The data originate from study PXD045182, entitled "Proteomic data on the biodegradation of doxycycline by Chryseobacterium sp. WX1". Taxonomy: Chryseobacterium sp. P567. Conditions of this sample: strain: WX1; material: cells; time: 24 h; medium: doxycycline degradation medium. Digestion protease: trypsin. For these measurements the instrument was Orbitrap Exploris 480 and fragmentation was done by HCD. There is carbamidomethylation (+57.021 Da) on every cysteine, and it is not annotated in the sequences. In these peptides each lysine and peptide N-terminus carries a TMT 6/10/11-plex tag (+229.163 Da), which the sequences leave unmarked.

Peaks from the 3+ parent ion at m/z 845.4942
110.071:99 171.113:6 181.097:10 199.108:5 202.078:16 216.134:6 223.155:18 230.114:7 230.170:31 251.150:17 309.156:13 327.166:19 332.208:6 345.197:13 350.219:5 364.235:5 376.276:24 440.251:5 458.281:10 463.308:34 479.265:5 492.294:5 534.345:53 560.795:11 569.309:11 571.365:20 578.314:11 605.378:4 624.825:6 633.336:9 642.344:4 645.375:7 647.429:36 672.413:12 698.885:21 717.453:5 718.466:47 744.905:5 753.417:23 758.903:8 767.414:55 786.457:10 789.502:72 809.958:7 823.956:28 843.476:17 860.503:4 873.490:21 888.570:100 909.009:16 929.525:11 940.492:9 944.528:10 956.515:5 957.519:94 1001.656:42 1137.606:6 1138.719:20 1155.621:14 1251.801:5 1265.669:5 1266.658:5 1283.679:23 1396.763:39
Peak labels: 376.276 [y(1) +K] | 463.308 [y(2) +S] | 534.345 [y(3) +A] | 647.429 [y(4) +I] | 718.466 [y(5) +A] | 789.502 [y(6) +A] | 888.570 [y(7) +V] | 1001.656 [y(8) +I] | 1138.719 [y(9) +H] | 1251.801 [y(10) +L] | 345.197 [b(1) +D] | 458.281 [b(2) +L] | 571.365 [b(3) +L] | 672.413 [b(4) +T] | 786.457 [b(5) +N] | 843.476 [b(6) +G] | 957.519 [b(7) +N] | 1155.621 [b(9) +PT] | 1283.679 [b(10) +Q] | 1396.763 [b(11) +L] | 767.414 [b(12)++ +H] | 823.956 [b(13)++ +I] | 873.490 [b(14)++ +V] | 909.009 [b(15)++ +A] | 944.528 [b(16)++ +A] | 223.155 [y(2)-H2O++] | 940.492 [b(7)-NH3] | 1137.606 [b(9)-H2O] | 1265.669 [b(10)-H2O] | 1266.658 [b(10)-NH3] | 758.903 [b(12)-NH3++] | 929.525 [a(7)] | 171.113 [internal VA] | 181.097 [internal PT-H2O] | 199.108 [internal PT] | 230.114 [internal TQ] | 251.150 [internal LH] | 309.156 [internal PTQ-H2O] | 327.166 [internal PTQ] | 350.219 [internal HIV] | 364.235 [internal LHI] | 440.251 [internal PTQL] | 492.294 [internal QLHI] | 110.071 [imm. H] | 230.170 [intact tag]
Leading candidate: DLLTNGNPTQLHIVAAIASK
Confidence in the match: 99%
PTMs: only the fixed ones
Formula: C107[13C]8H194N28[15N]2O33
Mass error: -1.0 ppm
Bond coverage: 18 of 19
Precursor neutral mass: 2533.461 Da